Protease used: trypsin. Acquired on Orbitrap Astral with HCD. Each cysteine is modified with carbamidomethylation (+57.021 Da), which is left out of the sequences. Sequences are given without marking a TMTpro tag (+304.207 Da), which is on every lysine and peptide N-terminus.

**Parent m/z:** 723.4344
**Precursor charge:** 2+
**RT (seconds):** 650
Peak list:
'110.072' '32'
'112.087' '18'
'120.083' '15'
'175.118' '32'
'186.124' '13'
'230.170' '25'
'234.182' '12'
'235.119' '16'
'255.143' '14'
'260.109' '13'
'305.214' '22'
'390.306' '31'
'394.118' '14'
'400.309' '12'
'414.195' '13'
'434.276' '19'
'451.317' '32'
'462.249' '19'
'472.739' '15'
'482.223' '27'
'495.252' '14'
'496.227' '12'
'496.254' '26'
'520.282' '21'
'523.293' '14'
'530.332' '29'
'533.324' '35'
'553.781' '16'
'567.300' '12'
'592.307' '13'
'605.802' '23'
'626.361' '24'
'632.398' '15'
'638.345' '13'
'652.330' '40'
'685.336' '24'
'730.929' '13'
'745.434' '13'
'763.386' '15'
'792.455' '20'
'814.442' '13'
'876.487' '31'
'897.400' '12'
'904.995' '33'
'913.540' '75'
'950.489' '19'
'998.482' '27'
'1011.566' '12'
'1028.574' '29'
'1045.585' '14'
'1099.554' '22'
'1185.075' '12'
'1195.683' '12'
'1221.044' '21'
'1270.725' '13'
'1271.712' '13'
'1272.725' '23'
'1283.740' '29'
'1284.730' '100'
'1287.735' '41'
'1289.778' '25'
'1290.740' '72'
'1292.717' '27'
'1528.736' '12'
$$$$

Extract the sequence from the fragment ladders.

The precursor's neutral mass is 1444.854 Da, given m/z 723.4344 and charge 2+.

y-ion series, C-terminus onward, starting at 19.018 (water plus a proton):
y1 175.118: +156.100 = R
y? 530.332: +355.214 = unidentified residues
y? 913.540: +383.208 = unidentified residues
y? 1028.574: +115.034 = D
Interval from the last y ion to the full peptide (MH+): 417.29 = L/I with the terminal +304.21

In the b series, reading runs from the N-terminus and begins at a proton (1.007):
b2 533.324: +532.317 = a gap, perhaps D + L/I, or E + V, or M + P, after taking off the terminal +304.21
b3 632.398: +99.074 = V
b? 1045.585: +413.187 = unidentified residues
Last b -> MH+ - H2O (whole peptide): 382.27 = unidentified residues

Joining the ladders at b 632.398 and y 530.332: 284.14 = a gap, perhaps F + H
Joining the ladders at b 1045.585 and y 530.332: 129.05 = E
Joining the ladders at b 1045.585 and y 175.118: 226.17 = possibly L/I + L/I

These steps get as far as LDV{284.14}E{226.17}R, leaving the gaps open. L stands for leucine or isoleucine, which have the same mass.

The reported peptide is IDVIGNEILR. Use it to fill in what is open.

- IGN: calculated 284.148, observed 284.14
- IL: calculated 226.168, observed 226.17
The peptide's calculated mass is 1444.857 Da.

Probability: 99%
Marked peaks: imm. R-NH3 = 112.087, y1 = 175.118, tag ion = 305.214, a1 = 390.306, internal-IGNE = 414.195, y4 = 530.332, b2 = 533.324, y5-H2O = 626.361, b3 = 632.398, y8 = 913.540, y9-NH3 = 1011.566, y9 = 1028.574, b7 = 1045.585